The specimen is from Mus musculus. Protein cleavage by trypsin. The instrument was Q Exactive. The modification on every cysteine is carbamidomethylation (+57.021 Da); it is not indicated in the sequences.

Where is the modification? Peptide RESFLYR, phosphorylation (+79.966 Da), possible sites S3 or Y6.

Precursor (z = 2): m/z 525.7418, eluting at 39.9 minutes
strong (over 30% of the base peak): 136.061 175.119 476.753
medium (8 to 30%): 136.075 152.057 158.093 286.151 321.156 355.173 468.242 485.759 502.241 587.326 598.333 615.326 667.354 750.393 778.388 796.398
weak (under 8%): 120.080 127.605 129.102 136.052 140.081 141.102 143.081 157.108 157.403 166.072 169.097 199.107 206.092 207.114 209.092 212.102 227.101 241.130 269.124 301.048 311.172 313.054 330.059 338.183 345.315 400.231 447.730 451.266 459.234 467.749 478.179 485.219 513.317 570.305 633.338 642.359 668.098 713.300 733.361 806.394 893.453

A modification at S3 accounts for y2 at 338.183, y3 at 451.266 and y4 at 598.333, whereas one at Y6 does not. The modified residue is S3: RES(+79.97)FLYR.

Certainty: 99%
Peak identities:
mz,ion
120.08,F immonium
136.08,Y immonium
157.11,y1-H2O
158.09,y1-NH3
175.12,y1
269.12,b2-NH3
286.15,b2
321.16,y2-NH3
338.18,y2
355.17,b3-H3PO4
451.27,y3
476.75,p-H3PO4++
502.24,b4-H3PO4
598.33,y4
615.33,b5-H3PO4
667.35,y5-H3PO4
713.30,b5
778.39,b6-H3PO4
796.40,y6-H3PO4